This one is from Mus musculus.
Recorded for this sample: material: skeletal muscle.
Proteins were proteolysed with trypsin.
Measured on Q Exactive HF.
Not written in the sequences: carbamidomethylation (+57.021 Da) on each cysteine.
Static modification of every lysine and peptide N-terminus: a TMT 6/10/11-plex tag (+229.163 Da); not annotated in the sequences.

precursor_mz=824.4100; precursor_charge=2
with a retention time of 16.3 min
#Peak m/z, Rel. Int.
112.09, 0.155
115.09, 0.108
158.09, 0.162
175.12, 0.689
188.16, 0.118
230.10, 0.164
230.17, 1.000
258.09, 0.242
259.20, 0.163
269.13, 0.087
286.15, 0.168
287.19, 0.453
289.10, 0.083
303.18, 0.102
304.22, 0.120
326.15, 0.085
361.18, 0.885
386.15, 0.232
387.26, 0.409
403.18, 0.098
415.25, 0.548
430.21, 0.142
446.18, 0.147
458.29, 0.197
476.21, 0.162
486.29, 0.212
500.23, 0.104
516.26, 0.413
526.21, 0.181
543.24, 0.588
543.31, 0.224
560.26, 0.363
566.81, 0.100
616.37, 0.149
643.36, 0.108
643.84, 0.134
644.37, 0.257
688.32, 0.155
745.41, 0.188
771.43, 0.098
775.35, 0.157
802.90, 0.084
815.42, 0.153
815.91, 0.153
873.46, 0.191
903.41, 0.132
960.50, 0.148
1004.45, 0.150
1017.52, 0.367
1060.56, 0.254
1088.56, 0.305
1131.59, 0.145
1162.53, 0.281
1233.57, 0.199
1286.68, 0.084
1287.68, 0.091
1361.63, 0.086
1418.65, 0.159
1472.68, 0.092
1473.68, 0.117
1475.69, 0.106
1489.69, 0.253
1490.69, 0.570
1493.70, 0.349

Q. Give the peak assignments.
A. 175.12 -> y1 | 303.18 -> y2 | 560.26 -> y4 | 688.32 -> y6 | 775.35 -> y7 | 903.41 -> y8 | 1004.45 -> y9 | 1162.53 -> y11 | 1233.57 -> y12 | 1361.63 -> y13 | 287.19 -> b1 | 415.25 -> b2 | 486.29 -> b3 | 543.31 -> b4 | 745.41 -> b6 | 873.46 -> b7 | 960.50 -> b8 | 1017.52 -> b9 | 1088.56 -> b10 | 158.09 -> y1-NH3 | 286.15 -> y2-NH3 | 446.18 -> y3-NH3 | 543.24 -> y4-NH3 | 259.20 -> a1 | 387.26 -> a2 | 458.29 -> a3 | 1060.56 -> a10 | 230.10 -> int. PC-CO | 258.09 -> int. PC | 289.10 -> int. CQ | 386.15 -> int. PCQ | 112.09 -> imm(R-NH3) | 230.17 -> cleaved tag

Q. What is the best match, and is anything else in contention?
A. GQAGTTQSGAPCQR (99%)